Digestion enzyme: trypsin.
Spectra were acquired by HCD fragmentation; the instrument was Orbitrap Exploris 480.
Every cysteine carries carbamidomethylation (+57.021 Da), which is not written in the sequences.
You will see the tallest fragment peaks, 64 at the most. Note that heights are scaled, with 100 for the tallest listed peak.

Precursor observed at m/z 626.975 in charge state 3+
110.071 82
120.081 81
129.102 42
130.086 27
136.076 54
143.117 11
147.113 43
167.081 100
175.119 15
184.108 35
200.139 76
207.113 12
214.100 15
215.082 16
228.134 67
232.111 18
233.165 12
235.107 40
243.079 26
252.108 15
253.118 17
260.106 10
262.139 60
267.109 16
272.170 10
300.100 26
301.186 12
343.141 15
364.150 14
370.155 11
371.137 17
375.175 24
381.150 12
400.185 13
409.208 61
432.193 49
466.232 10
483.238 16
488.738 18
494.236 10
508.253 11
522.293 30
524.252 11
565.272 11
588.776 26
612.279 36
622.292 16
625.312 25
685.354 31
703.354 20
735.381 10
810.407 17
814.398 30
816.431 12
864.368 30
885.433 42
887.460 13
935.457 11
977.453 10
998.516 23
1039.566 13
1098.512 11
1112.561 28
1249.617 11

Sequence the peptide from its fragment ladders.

The uncharged mass of the precursor at m/z 626.975 (3+) is 1877.903 Da.

y ladder (C-terminus first), start = water + proton (19.018):
y1 147.113: +128.095 = K
y2 262.139: +115.026 = D
y3 409.208: +147.069 = F
y4 522.293: +113.085 = L/I
y5 685.354: +163.061 = Y
y6 814.398: +129.044 = E
y7 885.433: +71.035 = A
y8 998.516: +113.083 = L/I
y9 1112.561: +114.045 = N
y10 1249.617: +137.056 = H
What remains between the final y ion and the whole peptide (MH+)? 629.29 = a gap that this step does not resolve

Partial sequence: [gap 629.29]HNLAEYLFDK. L = Leu or Ile.

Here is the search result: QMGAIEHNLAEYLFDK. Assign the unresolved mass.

629.29 Da is QMGAIE, whose residues add up to 629.284.
Total: 1877.898 Da calculated, 1877.903 Da from the precursor.

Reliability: very high, 99%
Explained peaks: 147.113 -> y1; 262.139 -> y2; 409.208 -> y3; 522.293 -> y4; 685.354 -> y5; 814.398 -> y6; 885.433 -> y7; 998.516 -> y8; 1112.561 -> y9; 1249.617 -> y10; 625.312 -> y10 2+; 810.407 -> y14 2+; 260.106 -> b2; 129.102 -> y1-H2O; 130.086 -> y1-NH3; 243.079 -> b2-NH3; 300.100 -> b3-NH3; 370.155 -> b4-H2O; 371.137 -> b4-NH3; 483.238 -> b5-H2O; 612.279 -> b6-H2O; 375.175 -> b7-H2O 2+; 864.368 -> b8-NH3; 432.193 -> b8-H2O 2+; 977.453 -> b9-NH3; 488.738 -> b9-H2O 2+; 524.252 -> b10-H2O 2+; 588.776 -> b11-H2O 2+; 232.111 -> a2; 200.139 -> NL-CO internal; 228.134 -> NL internal; 252.108 -> HN internal; 267.109 -> EH internal; 364.150 -> AEY internal; 381.150 -> EHN internal; 494.236 -> IEHN internal; 110.071 -> Imm-H; 120.081 -> Imm-F; 136.076 -> Imm-Y